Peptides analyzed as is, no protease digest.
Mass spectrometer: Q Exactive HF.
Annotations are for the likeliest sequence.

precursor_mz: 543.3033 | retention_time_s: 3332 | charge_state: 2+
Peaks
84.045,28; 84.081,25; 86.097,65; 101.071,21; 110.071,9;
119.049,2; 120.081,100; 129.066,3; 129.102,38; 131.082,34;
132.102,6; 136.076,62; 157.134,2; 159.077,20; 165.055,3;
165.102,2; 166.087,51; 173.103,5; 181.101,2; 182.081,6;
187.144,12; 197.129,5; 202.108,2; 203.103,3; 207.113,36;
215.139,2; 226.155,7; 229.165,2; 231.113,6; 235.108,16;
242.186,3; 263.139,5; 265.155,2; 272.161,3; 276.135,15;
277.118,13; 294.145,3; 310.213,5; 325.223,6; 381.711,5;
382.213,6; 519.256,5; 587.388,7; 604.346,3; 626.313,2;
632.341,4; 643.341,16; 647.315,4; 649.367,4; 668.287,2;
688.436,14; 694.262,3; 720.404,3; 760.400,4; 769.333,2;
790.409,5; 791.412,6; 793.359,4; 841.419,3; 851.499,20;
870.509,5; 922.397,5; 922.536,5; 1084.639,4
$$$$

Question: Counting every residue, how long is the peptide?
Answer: Length: 9 residues.

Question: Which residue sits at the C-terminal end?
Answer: Leucine or isoleucine (L/I)

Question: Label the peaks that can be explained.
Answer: 132.10 y1, 587.39 y5, 688.44 y6, 851.50 y7, 922.54 y8, 235.11 b2, 841.42 b7, 207.11 a2, 86.10 immonium L/I, 136.08 immonium Y

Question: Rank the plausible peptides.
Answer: YAYTSRVIL
Assignment confidence: very high
Lower-ranked matches: none

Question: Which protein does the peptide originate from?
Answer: Kelch repeat and BTB domain-containing protein 8 (KBTBD8, Q8NFY9, Homo sapiens), residues 107 to 115.

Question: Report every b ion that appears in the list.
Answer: b2 and b7.